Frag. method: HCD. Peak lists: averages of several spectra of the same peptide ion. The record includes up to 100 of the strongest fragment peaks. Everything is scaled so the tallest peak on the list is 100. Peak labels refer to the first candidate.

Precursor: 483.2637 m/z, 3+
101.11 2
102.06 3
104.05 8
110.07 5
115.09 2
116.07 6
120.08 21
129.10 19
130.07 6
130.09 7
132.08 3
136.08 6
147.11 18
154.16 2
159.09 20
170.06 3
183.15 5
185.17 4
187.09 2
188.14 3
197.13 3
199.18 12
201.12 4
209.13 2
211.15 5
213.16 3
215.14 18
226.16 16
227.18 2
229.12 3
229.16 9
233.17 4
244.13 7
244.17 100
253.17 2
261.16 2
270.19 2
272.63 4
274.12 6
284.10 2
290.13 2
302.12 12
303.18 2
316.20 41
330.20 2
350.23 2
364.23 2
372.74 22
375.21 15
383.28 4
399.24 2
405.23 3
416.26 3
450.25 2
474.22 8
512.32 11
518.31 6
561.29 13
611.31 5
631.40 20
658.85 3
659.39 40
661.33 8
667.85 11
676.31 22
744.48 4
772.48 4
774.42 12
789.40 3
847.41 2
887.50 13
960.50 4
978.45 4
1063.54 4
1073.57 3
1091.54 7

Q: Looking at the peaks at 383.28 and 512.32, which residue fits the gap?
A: The observed gap, 129.04, agrees with the residue mass of glutamate (E), 129.04.

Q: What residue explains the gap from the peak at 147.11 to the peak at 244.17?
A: Difference 97.06, in line with proline (P) (residue mass 97.05).

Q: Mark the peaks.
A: 147.11 y1 +K; 244.17 y2 +P; 375.21 y3 +M; 561.29 y4 +W; 676.31 y5 +D; 789.40 y6 +L; 611.31 y9²⁺ +REF; 667.85 y10²⁺ +L; 227.18 b2 +LL; 383.28 b3 +R; 512.32 b4 +E; 659.39 b5 +F; 330.20 b5²⁺; 772.48 b6 +L; 887.50 b7 +D; 129.10 y1-H2O; 130.09 y1-NH3; 226.16 y2-H2O; 272.63 y4-NH3²⁺; 658.85 y10-H2O²⁺; 199.18 a2; 631.40 a5; 744.48 a6; 201.12 internal LD-CO; 229.12 internal LD; 233.17 internal FL-CO; 261.16 internal FL; 270.19 internal LR; 274.12 internal DW-CO; 302.12 internal DW; 399.24 internal LRE; 101.11 K immonium; 102.06 E immonium; 104.05 M immonium; 120.08 F immonium; 159.09 W immonium

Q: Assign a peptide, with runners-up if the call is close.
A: LLREFLDWMPK
Reliability: very high

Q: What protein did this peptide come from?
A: NADH-quinone oxidoreductase subunit C/D (nuoC, P33599), residues 375 to 385.

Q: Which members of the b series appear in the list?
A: b2, b3, b4, b5, b6 and b7.

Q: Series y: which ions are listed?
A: y1, y2, y3, y4, y5, y6, y9 and y10.